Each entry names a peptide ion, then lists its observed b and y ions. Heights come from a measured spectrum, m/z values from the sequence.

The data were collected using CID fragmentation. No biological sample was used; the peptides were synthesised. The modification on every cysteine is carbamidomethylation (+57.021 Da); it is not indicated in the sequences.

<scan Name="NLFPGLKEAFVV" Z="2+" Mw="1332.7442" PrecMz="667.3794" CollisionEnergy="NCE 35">
<mz>217.155 228.134 346.703 364.223 375.203 403.245 435.260 450.253 472.255 480.282 529.277 553.816 559.306 564.303 608.840 610.358 642.361 692.398 770.456 805.482 862.503 899.499 959.556 970.536 1106.625 1117.604 1216.672 1219.708</mz>
<height>3 5 1 2 56 1 1 1 1 3 1 24 18 1 100 2 10 4 1 1 1 1 85 5 10 17 2 1</height>
<ion>"y2" "b2" "y6^2" "y3" "b3" "y7^2" "y4" "b8^2" "b4" "y9^2" "b5" "y10^2" "b10^2" "y5" "b11^2" "y11^2" "b6" "y6" "b7" "y7" "y8" "b8" "y9" "b9" "y10" "b10" "b11" "y11"</ion>
</scan>

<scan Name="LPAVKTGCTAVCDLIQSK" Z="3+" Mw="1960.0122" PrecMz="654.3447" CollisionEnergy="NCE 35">
<mz>211.144 234.145 238.147 255.176 282.181 352.203 362.203 381.250 414.226 432.218 464.750 475.287 481.752 500.268 509.345 517.271 549.802 567.795 588.372 629.818 667.414 676.321 687.331 703.398 726.845 743.873 790.892 800.415 827.444 840.426 863.429 864.445 875.945 907.961 924.471 928.492 962.498 999.529 1033.535 1098.598 1134.582 1258.628 1294.613 1351.634 1373.655 1452.682 1486.739</mz>
<height>4 8 1 1 5 1 11 9 1 22 3 19 20 24 5 4 32 4 16 10 1 1 17 32 3 16 9 12 4 19 96 48 100 7 54 4 47 19 7 11 2 1 1 1 1 1 1</height>
<ion>"b2" "y2" "y4^2" "b5^2" "b3" "y6^2" "y3" "b4" "b8^2" "y7^2" "b9^2" "y4" "y8^2" "b10^2" "b5" "y9^2" "b11^2" "y10^2" "y5" "b12^2" "b7" "y12^2" "b13^2" "y6" "y13^2" "b14^2" "y14^2" "b15^2" "b8" "y15^2" "y7" "b16^2" "y16^2" "b17^2" "y17^2" "b9" "y8" "b10" "y9" "b11" "y10" "b12" "y11" "y12" "b13" "y13" "b14"</ion>
</scan>

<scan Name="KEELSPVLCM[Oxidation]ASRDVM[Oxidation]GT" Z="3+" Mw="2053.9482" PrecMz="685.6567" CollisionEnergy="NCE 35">
<mz>258.145 294.155 324.122 387.187 391.179 392.216 423.191 426.698 448.758 500.215 500.271 528.773 538.218 580.231 587.304 602.291 636.773 637.810 686.307 694.319 734.833 759.376 778.349 781.351 783.425 816.890 852.388 866.424 896.509 899.413 939.942 963.934 968.452 999.423 1056.539 1159.454 1203.575 1272.538 1274.612 1361.644 1371.607</mz>
<height>1 1 4 1 1 1 1 1 2 3 3 2 2 3 6 4 6 7 1 2 3 13 2 3 6 19 4 87 6 2 100 2 13 1 2 1 1 1 1 1 1</height>
<ion>"b2" "b5^2" "y3" "b3" "y7^2" "b7^2" "y4" "y8^2" "b8^2" "y9^2" "b4" "b9^2" "y5" "y10^2" "b5" "b10^2" "y11^2" "b11^2" "y12^2" "y6" "y13^2" "b13^2" "y14^2" "y7" "b7" "b14^2" "y8" "b15^2" "b8" "y16^2" "b16^2" "y17^2" "b17^2" "y9" "b9" "y10" "b10" "y11" "b11" "b12" "y12"</ion>
</scan>

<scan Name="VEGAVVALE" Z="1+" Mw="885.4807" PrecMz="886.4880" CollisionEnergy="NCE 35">
<mz>261.145 286.140 332.182 357.177 431.250 456.245 530.318 555.314 626.351 658.377 739.435 787.420</mz>
<height>1 1 1 3 5 12 2 23 36 4 100 1</height>
<ion>"y2" "b3" "y3" "b4" "y4" "b5" "y5" "b6" "b7" "y7" "b8" "y8"</ion>
</scan>

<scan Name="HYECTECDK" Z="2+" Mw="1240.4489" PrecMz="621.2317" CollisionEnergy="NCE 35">
<mz>262.140 276.110 301.130 346.129 422.170 430.172 471.171 548.179 551.213 590.203 652.261 691.250 812.291 820.293 941.334 980.324 1095.351 1104.397</mz>
<height>6 10 36 1 17 15 6 4 14 100 6 8 17 11 68 10 17 38</height>
<ion>"y2" "y4^2" "b2" "b5^2" "y3" "b3" "y7^2" "b8^2" "y4" "b4" "y5" "b5" "y6" "b6" "y7" "b7" "b8" "y8"</ion>
</scan>

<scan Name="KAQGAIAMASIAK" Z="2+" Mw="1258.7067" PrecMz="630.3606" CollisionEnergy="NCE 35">
<mz>200.139 218.150 285.174 328.198 331.234 346.194 385.219 386.213 402.736 418.266 421.731 438.255 456.257 465.247 489.303 521.789 530.795 557.308 566.313 569.341 620.344 640.378 691.381 771.418 804.465 842.455 875.502 929.487 932.523 1042.571 1060.582 1113.609 1131.619</mz>
<height>14 21 3 18 12 4 52 8 7 19 23 19 84 11 26 32 7 12 19 40 100 19 78 16 53 19 27 26 87 39 49 47 93</height>
<ion>"b2" "y2" "b6^2" "b3" "y3" "y7^2" "b4" "b8^2" "y8^2" "y4" "b9^2" "y9^2" "b5" "b10^2" "y5" "b11^2" "y11^2" "b12^2" "y12^2" "b6" "y6" "b7" "y7" "b8" "y8" "b9" "y9" "b10" "y10" "b11" "y11" "b12" "y12"</ion>
</scan>

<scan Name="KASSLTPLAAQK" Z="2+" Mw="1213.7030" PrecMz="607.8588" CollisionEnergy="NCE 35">
<mz>200.139 275.171 287.171 314.195 343.198 346.208 374.203 417.246 421.261 435.258 470.777 487.287 508.293 530.330 534.806 588.335 627.382 685.388 728.430 798.472 841.514 869.509 928.546 940.546 1015.578 1068.605 1086.615</mz>
<height>9 8 6 5 4 17 6 18 6 10 17 30 21 9 15 39 95 6 74 21 27 22 22 36 80 85 100</height>
<ion>"b2" "y2" "b3" "y6^2" "b7^2" "y3" "b4" "y4" "y8^2" "b9^2" "b10^2" "b5" "y10^2" "y5" "b11^2" "b6" "y6" "b7" "y7" "b8" "y8" "b9" "y9" "b10" "y10" "b11" "y11"</ion>
</scan>

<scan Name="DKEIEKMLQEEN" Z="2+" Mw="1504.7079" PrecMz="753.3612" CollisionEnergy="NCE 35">
<mz>244.129 262.103 372.200 373.172 391.146 446.216 486.256 494.263 519.205 558.292 567.279 615.298 622.813 632.289 687.334 695.848 743.393 763.329 874.434 891.424 987.518 1020.467 1115.577 1133.551 1244.619 1262.593 1373.662 1390.688</mz>
<height>10 3 3 23 7 1 20 1 15 6 2 29 19 17 100 49 16 5 29 33 52 37 50 26 25 21 4 1</height>
<ion>"b2" "y2" "b6^2" "b3" "y3" "y7^2" "b4" "b8^2" "y4" "b9^2" "y9^2" "b5" "b10^2" "y5" "b11^2" "y11^2" "b6" "y6" "b7" "y7" "b8" "y8" "b9" "y9" "b10" "y10" "b11" "y11"</ion>
</scan>

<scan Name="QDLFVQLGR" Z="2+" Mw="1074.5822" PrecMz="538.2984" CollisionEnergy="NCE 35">
<mz>175.119 232.140 237.145 244.093 286.679 345.224 357.177 360.214 416.756 473.283 474.269 504.245 572.352 603.314 719.420 731.372 832.504 844.456 901.478 947.531</mz>
<height>3 26 1 12 1 39 24 5 6 100 11 13 62 10 47 7 25 5 1 2</height>
<ion>"y1" "y2" "y4^2" "b2" "y5^2" "y3" "b3" "y6^2" "y7^2" "y4" "y8^2" "b4" "y5" "b5" "y6" "b6" "y7" "b7" "b8" "y8"</ion>
</scan>

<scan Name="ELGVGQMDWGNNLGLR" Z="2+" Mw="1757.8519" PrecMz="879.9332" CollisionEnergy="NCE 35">
<mz>288.203 300.155 345.224 399.224 456.245 458.309 465.251 522.765 572.352 584.304 588.285 652.314 680.825 686.394 715.344 730.359 743.416 758.870 815.412 830.371 929.495 1016.451 1044.522 1073.472 1175.563 1187.515 1301.558 1303.621 1360.643 1414.642 1459.711 1471.663 1516.733 1584.748 1629.817</mz>
<height>5 4 32 4 2 18 2 1 21 7 12 7 20 19 12 29 100 71 7 19 70 16 77 5 62 6 4 14 64 12 2 2 2 5 1</height>
<ion>"y2" "b3" "y3" "b4" "b5" "y4" "y8^2" "y9^2" "y5" "b6" "y10^2" "y11^2" "y12^2" "y6" "b7" "y13^2" "y7" "y14^2" "y15^2" "b8" "y8" "b9" "y9" "b10" "y10" "b11" "b12" "y11" "y12" "b13" "y13" "b14" "y14" "b15" "y15"</ion>
</scan>

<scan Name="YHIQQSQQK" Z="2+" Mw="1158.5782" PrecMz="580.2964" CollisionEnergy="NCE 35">
<mz>275.171 301.130 379.185 403.230 414.214 430.235 443.214 490.262 498.765 507.244 542.272 618.321 670.331 746.379 757.363 859.463 885.421 996.522 1013.480</mz>
<height>8 25 2 3 17 2 5 16 100 16 9 6 7 16 4 33 14 5 20</height>
<ion>"y2" "b2" "b6^2" "y3" "b3" "y7^2" "b7^2" "y4" "y8^2" "b8^2" "b4" "y5" "b5" "y6" "b6" "y7" "b7" "y8" "b8"</ion>
</scan>

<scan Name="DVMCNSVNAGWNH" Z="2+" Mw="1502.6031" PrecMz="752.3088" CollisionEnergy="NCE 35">
<mz>215.103 270.120 346.143 399.188 456.199 506.174 513.220 579.741 584.258 620.217 645.261 698.300 707.249</mz>
<height>1 6 5 1 11 6 36 15 25 7 53 100 17</height>
<ion>"b2" "y2" "b3" "y7^2" "y3" "b4" "y4" "y10^2" "y5" "b5" "y11^2" "y6" "b6"</ion>
</scan>

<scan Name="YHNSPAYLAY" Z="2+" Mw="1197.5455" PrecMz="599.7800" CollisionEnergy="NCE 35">
<mz>182.081 253.118 300.132 301.130 366.202 415.172 417.182 473.725 502.204 509.243 518.248 529.266 670.294 697.356 784.388 833.358 898.430 946.442 1017.479 1035.489</mz>
<height>7 12 1 1 5 1 1 22 3 100 1 3 4 3 1 13 1 27 18 1</height>
<ion>"y1" "y2" "b5^2" "b2" "y3" "b3" "b7^2" "b8^2" "b4" "b9^2" "y9^2" "y4" "b6" "y6" "y7" "b7" "y8" "b8" "b9" "y9"</ion>
</scan>

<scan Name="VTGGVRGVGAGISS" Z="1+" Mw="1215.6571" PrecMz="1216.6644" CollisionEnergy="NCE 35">
<mz>414.235 434.225 491.246 570.336 590.314 627.357 647.336 726.426 783.447 803.437 854.484 902.505 911.506 959.527 1016.548 1024.590 1111.622 1117.596</mz>
<height>4 1 4 57 3 7 7 7 13 11 13 6 18 13 45 15 100 7</height>
<ion>"b5" "y5" "y6" "b6" "y7" "b7" "y8" "b8" "b9" "y9" "b10" "y10" "b11" "y11" "y12" "b12" "b13" "y13"</ion>
</scan>